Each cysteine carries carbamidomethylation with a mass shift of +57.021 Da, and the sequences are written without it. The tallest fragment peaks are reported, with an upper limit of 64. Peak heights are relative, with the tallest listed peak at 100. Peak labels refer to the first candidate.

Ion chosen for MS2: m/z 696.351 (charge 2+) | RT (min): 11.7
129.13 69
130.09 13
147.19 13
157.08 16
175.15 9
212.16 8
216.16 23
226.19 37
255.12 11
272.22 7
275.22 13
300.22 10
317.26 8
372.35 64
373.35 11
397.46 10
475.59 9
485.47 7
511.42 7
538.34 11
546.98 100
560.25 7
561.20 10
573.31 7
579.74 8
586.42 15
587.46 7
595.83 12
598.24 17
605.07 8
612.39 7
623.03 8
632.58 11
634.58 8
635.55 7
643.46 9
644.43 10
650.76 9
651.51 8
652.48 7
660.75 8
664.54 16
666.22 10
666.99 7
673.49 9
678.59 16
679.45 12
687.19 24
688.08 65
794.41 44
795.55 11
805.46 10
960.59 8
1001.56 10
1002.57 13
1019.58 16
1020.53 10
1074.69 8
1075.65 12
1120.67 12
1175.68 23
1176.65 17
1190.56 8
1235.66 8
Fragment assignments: 157.08 = a2 or y1-H2O, 175.15 = y1, 255.12 = y2-NH3, 300.22 = b3, 511.42 = y8 2+, 546.98 = y9 2+, 560.25 = y4, 598.24 = b6, 687.19 = precursor-H2O 2+, 794.41 = y6, 795.55 = y6 M+1, 1074.69 = y9-H2O, 1075.65 = y9-NH3, 1120.67 = b10, 1190.56 = y10-NH3
Candidates, best first:
1. AIDAARPHCQPR | 99%
Formula: C57H94N22O17S | Matched intensity: 29% | Backbone bonds with an ion: 6 of 11

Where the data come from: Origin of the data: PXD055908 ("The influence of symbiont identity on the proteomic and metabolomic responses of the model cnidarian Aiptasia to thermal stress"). Species sampled: Exaiptasia diaphana. Recorded for this sample: material: host tissue fraction (symbionts removed). Protein digestion was performed with trypsin. MS2 spectra: HCD, acquired on Orbitrap Fusion Lumos. Fragment m/z values are accurate only to about 0.5.